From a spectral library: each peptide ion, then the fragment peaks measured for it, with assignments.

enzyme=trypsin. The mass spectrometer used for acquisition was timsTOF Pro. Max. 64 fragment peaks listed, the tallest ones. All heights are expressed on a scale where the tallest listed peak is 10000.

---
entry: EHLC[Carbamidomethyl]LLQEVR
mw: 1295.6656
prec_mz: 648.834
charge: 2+
mass_to_charge: [267.108, 276.129, 326.154, 362.177, 384.674, 387.200, 393.167, 401.191, 419.202, 433.250, 442.063, 482.322, 496.206, 512.218, 522.210, 523.312, 526.232, 537.163, 549.657, 563.286, 584.315, 584.799, 596.296, 599.291, 608.248, 614.705, 625.310, 627.278, 632.298, 635.390, 638.357, 640.822, 644.368, 650.827, 653.304, 665.267, 692.409, 693.404, 711.312, 730.327, 739.364, 748.392, 757.449, 758.462, 776.416, 777.350, 813.401, 823.417, 826.450, 829.450, 842.379, 868.355, 874.458, 900.460, 901.485, 912.457, 917.486, 918.470, 922.478, 941.490, 945.419, 964.570, 1030.566, 1031.557]
relInt: [3884, 997, 1234, 1089, 1522, 2729, 932, 906, 2191, 958, 1417, 1456, 1299, 3413, 2428, 1981, 1194, 958, 1116, 1247, 7085, 2441, 1155, 1824, 1312, 2126, 1890, 1561, 2310, 1181, 1221, 1339, 2179, 1207, 3596, 1181, 1129, 1312, 1312, 1299, 1063, 1207, 3098, 1588, 919, 1247, 1063, 1063, 2008, 2061, 1116, 1116, 1089, 932, 1287, 1089, 5273, 3806, 1168, 958, 1142, 984, 10000, 5249]
ann: ["b2", null, null, "b3-H2O", null, null, null, null, null, null, null, null, null, null, "b4-H2O", null, null, null, null, null, "y9 2+", null, null, null, null, null, "a5", null, null, null, null, null, "y5", null, "b5", null, null, null, null, null, null, null, "y6", null, null, null, null, null, null, null, null, null, null, "y7-NH3", null, null, "y7", null, null, null, null, null, "y8", null]
Assignment confidence: secure

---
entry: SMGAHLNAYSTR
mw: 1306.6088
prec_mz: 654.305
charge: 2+
mass_to_charge: [232.135, 306.113, 319.137, 363.201, 379.200, 400.158, 402.086, 430.207, 456.197, 466.234, 467.182, 481.243, 484.194, 484.205, 503.187, 517.260, 522.757, 523.775, 526.258, 533.251, 542.225, 545.269, 553.266, 569.277, 584.729, 597.283, 598.261, 611.290, 614.800, 615.733, 616.272, 623.822, 628.329, 632.821, 632.843, 633.313, 636.754, 636.780, 645.296, 645.322, 645.804, 647.309, 656.365, 656.731, 656.896, 689.357, 711.304, 711.332, 712.359, 765.344, 780.428, 781.427, 816.388, 824.416, 826.427, 865.483, 891.462, 900.393, 945.409, 961.472, 963.496, 1033.416, 1068.578, 1089.526]
relInt: [889, 860, 635, 621, 1016, 1583, 840, 611, 3346, 772, 904, 5373, 3453, 591, 616, 1094, 596, 830, 1934, 982, 581, 7310, 1207, 1324, 894, 4606, 621, 1231, 684, 650, 694, 1089, 791, 2622, 1094, 1690, 625, 953, 1524, 806, 3811, 1358, 1519, 811, 869, 660, 640, 10000, 743, 606, 689, 801, 591, 8857, 772, 1797, 1167, 655, 801, 5731, 1094, 713, 884, 1431]
ann: [null, null, null, "y3", null, null, null, null, "a5", null, null, "y8 2+", "b5", null, null, null, null, null, "y4", null, null, "y10 2+", null, null, null, "b6", null, null, null, null, null, null, null, null, null, null, null, null, "parent-H2O 2+", null, "parent-NH3 2+", null, null, null, null, null, null, "b7", null, "b8-NH3", null, null, null, "y7", null, null, null, null, "b9", "y8", null, null, null, "y10"]
Assignment confidence: secure

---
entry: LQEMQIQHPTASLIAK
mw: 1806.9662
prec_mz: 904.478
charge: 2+
mass_to_charge: [353.175, 371.132, 371.188, 389.151, 427.235, 485.279, 502.232, 505.251, 541.772, 568.234, 595.311, 607.319, 614.262, 619.658, 630.110, 630.282, 673.826, 701.632, 703.429, 713.343, 719.375, 719.392, 736.361, 740.366, 741.895, 743.369, 766.386, 769.387, 779.397, 782.469, 783.911, 786.579, 800.487, 800.509, 801.191, 801.475, 822.919, 824.745, 831.921, 871.432, 872.417, 895.499, 899.030, 906.084, 907.506, 908.145, 920.536, 937.552, 940.849, 965.358, 990.454, 1000.414, 1009.486, 1025.514, 1049.585, 1066.587, 1098.483, 1117.566, 1178.697, 1278.617, 1306.731, 1358.632, 1397.613, 1432.717]
relInt: [2239, 1247, 4325, 2621, 1578, 1578, 3231, 2086, 1782, 1527, 1730, 1578, 2189, 1934, 1349, 10000, 5725, 1501, 1552, 1909, 4835, 4098, 1171, 3156, 3741, 2850, 2418, 3078, 1603, 2035, 3716, 1247, 2113, 2035, 1578, 2442, 1934, 1451, 2290, 1909, 2315, 1425, 2113, 840, 2595, 2214, 1221, 5955, 1501, 1349, 2952, 1959, 2189, 865, 1679, 3358, 1501, 1578, 1858, 1399, 2189, 1476, 1629, 1706]
ann: ["b3-H2O", null, "b3", null, null, null, "b4", null, null, null, null, null, null, null, null, "b5", "b12-H2O 2+", null, "y7", null, null, "y13 2+", null, null, null, "b6", null, null, null, "y8-H2O", "y14 2+", null, "y8", null, null, null, "b15-NH3 2+", null, null, "b7", null, "parent-H2O 2+", null, null, null, null, "y9-NH3", "y9", null, null, null, null, null, null, null, null, null, null, "y11", null, "y12", null, null, null]
Assignment confidence: secure